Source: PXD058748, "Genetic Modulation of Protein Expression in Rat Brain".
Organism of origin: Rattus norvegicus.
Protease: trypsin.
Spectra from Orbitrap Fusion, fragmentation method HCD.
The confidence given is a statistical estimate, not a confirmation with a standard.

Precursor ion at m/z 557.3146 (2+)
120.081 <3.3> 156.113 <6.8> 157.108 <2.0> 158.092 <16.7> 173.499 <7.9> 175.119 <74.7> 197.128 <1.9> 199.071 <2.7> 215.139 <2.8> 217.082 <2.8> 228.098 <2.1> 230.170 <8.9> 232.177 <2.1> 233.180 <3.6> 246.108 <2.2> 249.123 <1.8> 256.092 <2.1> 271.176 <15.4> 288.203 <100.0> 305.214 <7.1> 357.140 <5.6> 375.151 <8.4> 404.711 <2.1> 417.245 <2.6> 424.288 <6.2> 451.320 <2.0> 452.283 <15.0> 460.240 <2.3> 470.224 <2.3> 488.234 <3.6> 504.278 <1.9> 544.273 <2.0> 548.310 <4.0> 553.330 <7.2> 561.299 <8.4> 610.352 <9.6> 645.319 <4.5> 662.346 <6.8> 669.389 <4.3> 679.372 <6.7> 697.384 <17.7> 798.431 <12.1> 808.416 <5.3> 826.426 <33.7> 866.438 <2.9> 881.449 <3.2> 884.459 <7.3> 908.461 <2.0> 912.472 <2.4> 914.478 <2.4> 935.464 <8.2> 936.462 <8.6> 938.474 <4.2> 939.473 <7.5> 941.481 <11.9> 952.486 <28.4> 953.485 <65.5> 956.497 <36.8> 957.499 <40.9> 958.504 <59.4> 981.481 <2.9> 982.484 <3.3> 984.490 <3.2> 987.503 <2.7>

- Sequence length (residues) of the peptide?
  Number of residues: 7.

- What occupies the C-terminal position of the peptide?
  Arginine, R.

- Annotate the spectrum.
  175.12 y1; 288.20 y2; 417.25 y3; 504.28 y4; 561.30 y5; 662.35 y6; 452.28 b1; 553.33 b2; 610.35 b3; 697.38 b4; 826.43 b5; 157.11 y1-H2O; 158.09 y1-NH3; 271.18 y2-NH3; 544.27 y5-NH3; 645.32 y6-NH3; 679.37 b4-H2O; 808.42 b5-H2O; 424.29 a1; 669.39 a4; 798.43 a5; 548.31 precursor-H2O^2; 199.07 int(SE-H2O); 217.08 int(SE); 228.10 int(TGS-H2O); 246.11 int(TGS); 375.15 int(TGSE); 120.08 immonium F; 305.21 cleaved tag

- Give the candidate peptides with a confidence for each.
  (+304.21)-FTGSEIR
Conf.: 0.99
Could also be: n/a

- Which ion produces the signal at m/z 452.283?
  The identity of the m/z 452.283 peak is b1: the first residue (F), charge 1+.

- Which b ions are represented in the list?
  b1, b2, b3, b4 and b5.

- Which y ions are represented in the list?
  y1, y2, y3, y4, y5 and y6.